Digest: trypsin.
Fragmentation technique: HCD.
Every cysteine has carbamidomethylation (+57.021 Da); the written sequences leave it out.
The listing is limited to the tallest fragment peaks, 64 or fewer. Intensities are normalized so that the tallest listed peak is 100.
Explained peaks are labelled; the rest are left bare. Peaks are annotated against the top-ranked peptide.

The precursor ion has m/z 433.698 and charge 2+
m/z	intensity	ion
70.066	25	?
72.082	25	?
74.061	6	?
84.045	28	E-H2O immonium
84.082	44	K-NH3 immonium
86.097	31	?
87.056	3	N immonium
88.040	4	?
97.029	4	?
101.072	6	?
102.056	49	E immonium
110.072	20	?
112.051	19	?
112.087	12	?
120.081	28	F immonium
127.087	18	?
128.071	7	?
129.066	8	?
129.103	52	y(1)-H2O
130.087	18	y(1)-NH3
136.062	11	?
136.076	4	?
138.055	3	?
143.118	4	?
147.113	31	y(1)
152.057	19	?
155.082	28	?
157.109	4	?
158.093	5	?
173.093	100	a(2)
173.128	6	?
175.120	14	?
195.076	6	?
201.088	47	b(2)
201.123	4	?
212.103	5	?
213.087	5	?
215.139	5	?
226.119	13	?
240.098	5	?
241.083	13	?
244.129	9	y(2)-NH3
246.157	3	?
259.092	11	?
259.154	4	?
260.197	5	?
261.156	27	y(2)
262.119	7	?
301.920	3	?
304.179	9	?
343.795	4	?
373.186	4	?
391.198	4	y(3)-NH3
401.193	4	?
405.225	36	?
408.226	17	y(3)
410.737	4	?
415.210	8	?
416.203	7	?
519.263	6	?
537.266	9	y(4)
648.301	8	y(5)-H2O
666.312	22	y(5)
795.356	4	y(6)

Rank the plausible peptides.
AEEEFNK
Posterior probability: 0.99

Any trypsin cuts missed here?
There are none.

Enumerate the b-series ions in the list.
b2.